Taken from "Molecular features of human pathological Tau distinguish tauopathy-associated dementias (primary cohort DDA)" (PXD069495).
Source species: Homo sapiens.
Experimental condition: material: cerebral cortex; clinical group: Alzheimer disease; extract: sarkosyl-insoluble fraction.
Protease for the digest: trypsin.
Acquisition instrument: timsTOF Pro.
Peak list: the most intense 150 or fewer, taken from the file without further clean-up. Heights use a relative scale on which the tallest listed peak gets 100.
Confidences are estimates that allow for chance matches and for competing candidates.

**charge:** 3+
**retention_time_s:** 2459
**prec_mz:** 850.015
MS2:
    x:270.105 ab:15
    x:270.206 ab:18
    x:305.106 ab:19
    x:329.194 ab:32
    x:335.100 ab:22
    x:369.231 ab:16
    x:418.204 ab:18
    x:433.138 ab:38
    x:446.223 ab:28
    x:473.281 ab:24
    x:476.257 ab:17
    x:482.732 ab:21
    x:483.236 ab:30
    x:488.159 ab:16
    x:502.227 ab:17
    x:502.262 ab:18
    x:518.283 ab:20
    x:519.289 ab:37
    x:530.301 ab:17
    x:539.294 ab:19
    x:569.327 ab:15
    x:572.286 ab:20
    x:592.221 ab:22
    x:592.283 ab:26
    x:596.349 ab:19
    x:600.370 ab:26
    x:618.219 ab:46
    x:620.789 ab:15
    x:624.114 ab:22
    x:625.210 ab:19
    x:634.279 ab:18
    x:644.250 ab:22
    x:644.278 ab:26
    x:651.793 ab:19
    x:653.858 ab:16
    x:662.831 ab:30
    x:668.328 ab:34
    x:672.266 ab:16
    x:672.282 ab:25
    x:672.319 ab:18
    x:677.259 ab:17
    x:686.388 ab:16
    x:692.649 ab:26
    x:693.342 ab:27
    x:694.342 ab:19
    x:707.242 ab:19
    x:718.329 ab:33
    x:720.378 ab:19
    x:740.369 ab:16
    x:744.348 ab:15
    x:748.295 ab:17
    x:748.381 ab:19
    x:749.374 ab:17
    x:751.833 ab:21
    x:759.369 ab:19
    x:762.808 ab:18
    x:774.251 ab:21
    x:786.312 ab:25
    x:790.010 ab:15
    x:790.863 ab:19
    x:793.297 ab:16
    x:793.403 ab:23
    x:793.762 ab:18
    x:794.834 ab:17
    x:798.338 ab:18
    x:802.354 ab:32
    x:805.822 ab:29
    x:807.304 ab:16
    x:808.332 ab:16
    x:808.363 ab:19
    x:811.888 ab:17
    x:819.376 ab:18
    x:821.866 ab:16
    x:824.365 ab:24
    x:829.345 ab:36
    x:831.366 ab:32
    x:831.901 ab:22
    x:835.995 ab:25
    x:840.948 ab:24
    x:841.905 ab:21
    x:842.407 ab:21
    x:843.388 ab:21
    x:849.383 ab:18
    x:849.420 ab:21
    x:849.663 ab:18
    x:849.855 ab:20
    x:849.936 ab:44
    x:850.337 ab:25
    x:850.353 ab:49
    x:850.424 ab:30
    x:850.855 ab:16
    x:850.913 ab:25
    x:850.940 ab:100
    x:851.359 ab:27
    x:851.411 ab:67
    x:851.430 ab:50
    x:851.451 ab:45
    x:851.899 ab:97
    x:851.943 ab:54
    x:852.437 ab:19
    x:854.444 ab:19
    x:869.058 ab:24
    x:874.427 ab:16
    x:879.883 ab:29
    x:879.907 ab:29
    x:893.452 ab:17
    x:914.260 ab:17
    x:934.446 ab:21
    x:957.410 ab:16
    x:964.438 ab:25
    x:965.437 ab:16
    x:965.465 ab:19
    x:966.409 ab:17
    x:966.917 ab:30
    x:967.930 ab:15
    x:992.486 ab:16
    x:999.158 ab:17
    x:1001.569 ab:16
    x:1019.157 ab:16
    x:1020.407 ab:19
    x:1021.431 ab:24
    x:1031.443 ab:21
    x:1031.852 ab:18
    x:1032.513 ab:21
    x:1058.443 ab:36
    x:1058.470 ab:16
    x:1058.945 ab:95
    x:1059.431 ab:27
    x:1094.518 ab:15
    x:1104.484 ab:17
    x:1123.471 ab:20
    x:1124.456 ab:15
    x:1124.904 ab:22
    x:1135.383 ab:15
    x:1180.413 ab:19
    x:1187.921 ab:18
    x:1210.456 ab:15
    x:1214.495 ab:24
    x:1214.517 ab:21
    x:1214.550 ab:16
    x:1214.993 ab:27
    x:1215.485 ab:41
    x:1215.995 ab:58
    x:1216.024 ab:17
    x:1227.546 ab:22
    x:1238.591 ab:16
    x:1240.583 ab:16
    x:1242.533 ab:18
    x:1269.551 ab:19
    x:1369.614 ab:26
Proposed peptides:
- C[+71.0371]EEGQC[+71.0371]VC[+71.0371]DEGFAGVDC[+71.0371]SEKR [0.90]
Modifications: propionamide on C1, propionamide on C6, propionamide on C8 and propionamide on C17; Molecular formula: C100H158N30O40S4; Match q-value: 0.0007; Source protein: Tenascin (TNC, P24821); Observed mass: 2547.023 Da
Fragment ions: 433.14 is b3 | 482.73 is y8^2+ | 502.26 is y4-NH3 | 519.29 is y4 | 618.22 is b5 | 693.34 is y5 | 694.34 is y5 iso1 | 774.25 is b6-H2O | 808.36 is y6 | 829.35 is y14^2+ | 957.41 is y16-NH3^2+ | 964.44 is y8 | 965.44 is y8 iso1 | 1021.43 is y17-NH3^2+ | 1058.44 is y18^2+ | 1180.41 is b9